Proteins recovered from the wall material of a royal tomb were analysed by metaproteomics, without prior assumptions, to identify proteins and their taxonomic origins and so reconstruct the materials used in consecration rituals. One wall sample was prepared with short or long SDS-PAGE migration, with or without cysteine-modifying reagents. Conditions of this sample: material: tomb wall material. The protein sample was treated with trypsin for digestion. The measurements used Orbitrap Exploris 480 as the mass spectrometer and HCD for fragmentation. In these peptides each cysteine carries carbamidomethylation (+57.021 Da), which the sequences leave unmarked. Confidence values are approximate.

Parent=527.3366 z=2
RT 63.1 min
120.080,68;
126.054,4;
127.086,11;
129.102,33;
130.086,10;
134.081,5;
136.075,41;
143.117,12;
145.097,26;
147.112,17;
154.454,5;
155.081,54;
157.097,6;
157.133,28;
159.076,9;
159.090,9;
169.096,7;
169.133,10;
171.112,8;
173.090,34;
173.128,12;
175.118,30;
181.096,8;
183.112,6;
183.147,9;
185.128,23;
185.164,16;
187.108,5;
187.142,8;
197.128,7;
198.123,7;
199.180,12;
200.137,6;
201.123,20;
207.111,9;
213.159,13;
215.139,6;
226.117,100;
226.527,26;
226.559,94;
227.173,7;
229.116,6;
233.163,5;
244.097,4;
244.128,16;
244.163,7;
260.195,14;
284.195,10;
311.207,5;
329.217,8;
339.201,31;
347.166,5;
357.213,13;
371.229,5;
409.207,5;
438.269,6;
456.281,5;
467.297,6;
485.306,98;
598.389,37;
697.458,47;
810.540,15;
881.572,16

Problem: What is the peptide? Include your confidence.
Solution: {"ATALVLPQLK": "99%"}

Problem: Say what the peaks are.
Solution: b3-H2O = 226.12 | y4 = 485.31 | b2-H2O = 155.08 | y6 = 697.46 | y5 = 598.39 | b2 = 173.09 | y1-H2O = 129.10 | b4-H2O = 339.20 | internal-AL-CO = 157.13 | a2 = 145.10 | internal-AL = 185.13 | y1 = 147.11 | b3 = 244.13 | y8 = 881.57 | internal-LV-CO = 185.16 | y7 = 810.54 | y2 = 260.20 | internal-LV = 213.16 | b4 = 357.21 | y1-NH3 = 130.09 | internal-ALV = 284.20 | a4 = 329.22 | y4-H2O = 467.30 | b5-H2O = 438.27 | b5 = 456.28 | y3-NH3 = 371.23

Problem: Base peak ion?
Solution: Peak m/z 226.117 -> b3-H2O: the first 3 residues (ATA), charge 1+ after loss of water.

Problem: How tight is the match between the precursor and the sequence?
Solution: Theoretical m/z 527.3370; mass error -0.7 ppm.

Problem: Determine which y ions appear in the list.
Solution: y1, y2, y4, y5, y6, y7 and y8.

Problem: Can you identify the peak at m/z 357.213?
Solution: That's b4 at m/z 357.213, in other words the first 4 residues (ATAL), charge 1+.